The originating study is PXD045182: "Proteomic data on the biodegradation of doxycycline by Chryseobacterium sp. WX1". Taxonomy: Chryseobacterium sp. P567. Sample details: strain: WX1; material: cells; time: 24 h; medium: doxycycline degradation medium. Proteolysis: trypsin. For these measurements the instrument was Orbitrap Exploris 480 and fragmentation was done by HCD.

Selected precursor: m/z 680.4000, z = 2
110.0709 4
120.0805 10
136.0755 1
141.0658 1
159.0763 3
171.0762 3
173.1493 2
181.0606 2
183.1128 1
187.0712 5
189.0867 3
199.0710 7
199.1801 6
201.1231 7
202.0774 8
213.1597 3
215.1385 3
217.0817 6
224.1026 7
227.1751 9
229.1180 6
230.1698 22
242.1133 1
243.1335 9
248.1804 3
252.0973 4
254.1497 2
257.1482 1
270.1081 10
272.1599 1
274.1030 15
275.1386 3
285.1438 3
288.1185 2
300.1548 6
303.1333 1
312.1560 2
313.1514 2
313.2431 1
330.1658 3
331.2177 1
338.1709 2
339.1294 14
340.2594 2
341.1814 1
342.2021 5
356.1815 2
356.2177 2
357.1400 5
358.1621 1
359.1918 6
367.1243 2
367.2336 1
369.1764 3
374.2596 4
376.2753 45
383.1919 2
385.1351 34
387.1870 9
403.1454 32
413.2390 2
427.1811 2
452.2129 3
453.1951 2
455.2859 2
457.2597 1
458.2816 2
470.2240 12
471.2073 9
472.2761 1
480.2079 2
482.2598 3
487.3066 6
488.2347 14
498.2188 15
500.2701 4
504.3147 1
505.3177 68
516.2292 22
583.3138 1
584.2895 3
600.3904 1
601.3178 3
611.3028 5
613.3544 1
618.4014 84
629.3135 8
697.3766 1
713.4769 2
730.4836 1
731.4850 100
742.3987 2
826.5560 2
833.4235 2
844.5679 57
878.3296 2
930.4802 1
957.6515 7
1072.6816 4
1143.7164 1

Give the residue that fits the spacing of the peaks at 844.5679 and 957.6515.
The residue matching the gap of 113.0836 is leucine or isoleucine (L/I), residue mass 113.0841.

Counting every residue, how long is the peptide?
The peptide has 10 residues.

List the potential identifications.
ESADIILLEK[TMT6plex]
Match confidence: high, 99%
Other candidates: none close

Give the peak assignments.
141.0658 -> int(SA-H2O), 159.0763 -> int(SA), 187.0712 -> int(AD), 189.0867 -> a2, 199.0710 -> b2-H2O, 199.1801 -> int(II-CO), 201.1231 -> int(DI-CO), 215.1385 -> int(LE-CO), 217.0817 -> b2, 227.1751 -> int(II), 229.1180 -> int(DI), 230.1698 -> intact tag, 243.1335 -> int(LE), 270.1081 -> b3-H2O, 274.1030 -> int(SAD), 288.1185 -> b3, 300.1548 -> int(ADI), 340.2594 -> int(IIL), 342.2021 -> int(DII), 356.2177 -> int(LLE), 376.2753 -> y1, 385.1351 -> b4-H2O, 387.1870 -> int(SADI), 403.1454 -> b4, 413.2390 -> int(ADII), 455.2859 -> int(DIIL), 487.3066 -> y2-H2O, 488.2347 -> a5, 498.2188 -> b5-H2O, 505.3177 -> y2, 516.2292 -> b5, 600.3904 -> y3-H2O, 601.3178 -> a6, 611.3028 -> b6-H2O, 618.4014 -> y3, 629.3135 -> b6, 713.4769 -> y4-H2O, 731.4850 -> y4, 742.3987 -> b7, 826.5560 -> y5-H2O, 844.5679 -> y5, 957.6515 -> y6, 1072.6816 -> y7, 1143.7164 -> y8